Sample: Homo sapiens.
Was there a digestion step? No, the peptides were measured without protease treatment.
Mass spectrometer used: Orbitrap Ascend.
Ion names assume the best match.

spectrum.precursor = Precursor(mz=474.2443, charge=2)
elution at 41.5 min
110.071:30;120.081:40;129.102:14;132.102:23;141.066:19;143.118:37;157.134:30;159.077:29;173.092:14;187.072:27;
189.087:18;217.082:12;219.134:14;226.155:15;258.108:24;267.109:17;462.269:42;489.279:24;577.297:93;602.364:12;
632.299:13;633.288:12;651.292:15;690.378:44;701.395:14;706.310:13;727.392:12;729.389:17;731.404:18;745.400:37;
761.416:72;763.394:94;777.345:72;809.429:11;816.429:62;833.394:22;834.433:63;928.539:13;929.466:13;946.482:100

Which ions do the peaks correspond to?
132.102 (y1) | 219.134 (y2) | 462.269 (y4) | 577.297 (y5) | 690.378 (y6) | 761.416 (y7) | 187.072 (b2) | 258.108 (b3) | 159.077 (a2)

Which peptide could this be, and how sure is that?
GEAIDSRSL
Est. probability: 99%

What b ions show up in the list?
b2 and b3.